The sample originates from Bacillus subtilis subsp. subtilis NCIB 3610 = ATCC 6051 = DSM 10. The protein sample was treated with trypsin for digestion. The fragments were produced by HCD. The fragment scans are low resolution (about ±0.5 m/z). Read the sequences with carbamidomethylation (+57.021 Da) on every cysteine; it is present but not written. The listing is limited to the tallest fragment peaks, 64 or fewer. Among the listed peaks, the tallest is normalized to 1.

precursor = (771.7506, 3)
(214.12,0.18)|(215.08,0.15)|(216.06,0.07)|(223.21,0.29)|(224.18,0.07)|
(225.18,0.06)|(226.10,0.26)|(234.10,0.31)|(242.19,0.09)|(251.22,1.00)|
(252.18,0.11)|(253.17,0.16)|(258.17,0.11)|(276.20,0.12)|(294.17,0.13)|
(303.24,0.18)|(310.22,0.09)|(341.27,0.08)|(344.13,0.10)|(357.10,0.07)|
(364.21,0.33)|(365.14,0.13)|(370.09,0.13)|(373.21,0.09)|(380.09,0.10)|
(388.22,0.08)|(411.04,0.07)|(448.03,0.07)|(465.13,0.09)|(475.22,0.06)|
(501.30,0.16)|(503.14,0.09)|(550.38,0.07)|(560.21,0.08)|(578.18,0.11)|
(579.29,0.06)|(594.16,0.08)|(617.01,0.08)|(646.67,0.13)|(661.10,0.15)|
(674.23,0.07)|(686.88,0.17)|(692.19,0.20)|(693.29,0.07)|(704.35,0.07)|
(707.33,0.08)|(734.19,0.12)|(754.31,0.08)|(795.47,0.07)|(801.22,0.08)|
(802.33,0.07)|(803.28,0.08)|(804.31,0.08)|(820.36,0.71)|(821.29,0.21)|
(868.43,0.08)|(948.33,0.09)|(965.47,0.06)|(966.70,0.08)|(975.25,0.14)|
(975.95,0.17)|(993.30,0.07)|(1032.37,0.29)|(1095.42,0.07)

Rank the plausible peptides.
* IHITLEQASPQFKPFTGDRK | 0.99

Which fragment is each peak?
251.22 is b_2; 820.36 is y_7; 364.21 is b_3; 223.21 is a_2; 1032.37 is y_18^2; 821.29 is y_7 isotope; 303.24 is y_2; 975.95 is y_17^2; 661.10 is y_11^2; 734.19 is y_19^3; 578.18 is b_5; 465.13 is b_4; 948.33 is y_8 or b_17^2; 966.70 is y_17-H2O^2; 707.33 is b_6; 868.43 is y_15^2; 550.38 is a_5; 1095.42 is y_9; 704.35 is y_12^2; 475.22 is y_4

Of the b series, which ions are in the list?
b2, b3, b4, b5 and b6.

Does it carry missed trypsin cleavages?
1: after R19.